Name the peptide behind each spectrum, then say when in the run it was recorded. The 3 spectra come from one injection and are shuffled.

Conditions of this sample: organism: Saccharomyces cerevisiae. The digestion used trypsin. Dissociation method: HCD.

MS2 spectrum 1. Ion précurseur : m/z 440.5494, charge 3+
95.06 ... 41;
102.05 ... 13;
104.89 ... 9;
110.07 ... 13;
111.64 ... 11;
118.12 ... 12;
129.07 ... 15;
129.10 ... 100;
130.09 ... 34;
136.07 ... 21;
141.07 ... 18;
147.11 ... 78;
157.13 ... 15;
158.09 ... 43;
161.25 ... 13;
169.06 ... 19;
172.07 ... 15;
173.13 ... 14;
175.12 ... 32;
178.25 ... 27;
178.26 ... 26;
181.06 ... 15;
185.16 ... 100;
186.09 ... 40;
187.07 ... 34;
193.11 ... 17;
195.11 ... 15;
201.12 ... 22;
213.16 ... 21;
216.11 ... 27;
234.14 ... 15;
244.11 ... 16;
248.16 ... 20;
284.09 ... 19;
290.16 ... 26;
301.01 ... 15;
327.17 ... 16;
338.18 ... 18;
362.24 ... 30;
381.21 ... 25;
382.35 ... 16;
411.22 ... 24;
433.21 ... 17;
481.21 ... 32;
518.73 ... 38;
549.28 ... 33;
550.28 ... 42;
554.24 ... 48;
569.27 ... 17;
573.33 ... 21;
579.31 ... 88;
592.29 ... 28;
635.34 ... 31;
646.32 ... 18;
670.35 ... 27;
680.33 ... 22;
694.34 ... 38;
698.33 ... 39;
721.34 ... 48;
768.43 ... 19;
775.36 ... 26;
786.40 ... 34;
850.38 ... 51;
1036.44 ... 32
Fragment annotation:
imm E: 102.05
y1-H2O: 129.10
y1-NH3: 130.09
y1: 147.11
a2: 185.16
b2: 213.16
y3: 362.24
y8-H2O^2+: 481.21
y9^2+: 518.73
y10^2+: 554.24
y5: 592.29
y6: 721.34
y7: 850.38
y9: 1036.44
ID: VLAGEEEDDSKK (confidence 99%)
Elution time: 40.5 minutes

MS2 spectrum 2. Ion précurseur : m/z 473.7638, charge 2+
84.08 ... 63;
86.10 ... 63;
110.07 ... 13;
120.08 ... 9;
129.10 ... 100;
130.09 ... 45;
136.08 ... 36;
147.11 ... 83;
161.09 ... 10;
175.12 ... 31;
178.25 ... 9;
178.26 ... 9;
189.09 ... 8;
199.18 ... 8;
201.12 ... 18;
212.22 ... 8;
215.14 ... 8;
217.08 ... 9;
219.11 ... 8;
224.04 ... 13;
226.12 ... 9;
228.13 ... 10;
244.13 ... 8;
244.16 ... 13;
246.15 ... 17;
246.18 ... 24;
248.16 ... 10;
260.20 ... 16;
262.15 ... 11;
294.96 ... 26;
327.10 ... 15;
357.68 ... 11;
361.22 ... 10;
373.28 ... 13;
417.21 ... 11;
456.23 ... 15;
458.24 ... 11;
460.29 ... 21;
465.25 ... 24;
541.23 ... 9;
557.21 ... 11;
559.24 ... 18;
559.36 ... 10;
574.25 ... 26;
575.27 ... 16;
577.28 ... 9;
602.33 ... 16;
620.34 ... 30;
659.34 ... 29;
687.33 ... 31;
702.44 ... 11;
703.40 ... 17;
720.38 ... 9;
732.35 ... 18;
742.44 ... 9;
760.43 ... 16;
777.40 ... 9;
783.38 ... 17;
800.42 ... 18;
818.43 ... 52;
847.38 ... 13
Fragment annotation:
imm K-NH3: 84.08
imm L/I: 86.10
y1-H2O: 129.10
y1-NH3: 130.09
y1: 147.11
b2-H2O: 226.12
b2: 244.13
y2: 260.20
y3: 373.28
precursor-NH3^2+: 465.25
b5-NH3: 557.21
b5: 574.25
a6: 659.34
b6: 687.33
y6: 703.40
b7-NH3: 783.38
b7: 800.42
y7: 818.43
ID: KDQSDLIK (confidence 98%)
Elution time: 46.2 minutes

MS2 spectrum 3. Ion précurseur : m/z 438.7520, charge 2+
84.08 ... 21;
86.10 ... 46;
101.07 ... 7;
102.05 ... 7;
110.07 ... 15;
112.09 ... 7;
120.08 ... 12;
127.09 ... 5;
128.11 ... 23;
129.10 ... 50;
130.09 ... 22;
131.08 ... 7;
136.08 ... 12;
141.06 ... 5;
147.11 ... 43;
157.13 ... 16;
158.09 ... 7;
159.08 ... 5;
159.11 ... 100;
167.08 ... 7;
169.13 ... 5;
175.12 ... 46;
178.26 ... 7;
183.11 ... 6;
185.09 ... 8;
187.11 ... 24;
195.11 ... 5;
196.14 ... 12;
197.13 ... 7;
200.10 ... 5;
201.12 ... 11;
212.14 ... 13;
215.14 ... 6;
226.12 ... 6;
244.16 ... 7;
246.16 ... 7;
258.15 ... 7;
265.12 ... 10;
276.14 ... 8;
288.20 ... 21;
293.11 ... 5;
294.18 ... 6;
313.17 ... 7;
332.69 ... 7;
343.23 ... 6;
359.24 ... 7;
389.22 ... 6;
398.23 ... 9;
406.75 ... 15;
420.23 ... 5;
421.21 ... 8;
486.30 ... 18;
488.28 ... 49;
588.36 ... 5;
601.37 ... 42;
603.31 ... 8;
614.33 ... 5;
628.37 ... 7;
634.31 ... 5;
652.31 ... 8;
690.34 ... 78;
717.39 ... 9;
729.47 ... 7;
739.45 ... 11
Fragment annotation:
imm K-NH3: 84.08
imm L/I: 86.10
imm E: 102.05
imm R-NH3: 112.09
y1-NH3: 158.09
y1: 175.12
b2-CH4SO: 212.14
y2: 246.16
b2: 276.14
y3: 359.24
b3: 389.22
precursor-CH4SO^2+: 406.75
y4: 488.28
y5: 601.37
y6: 729.47
ID: M[+15.9949]KLELAR (confidence 99%)
Elution time: 52.3 minutes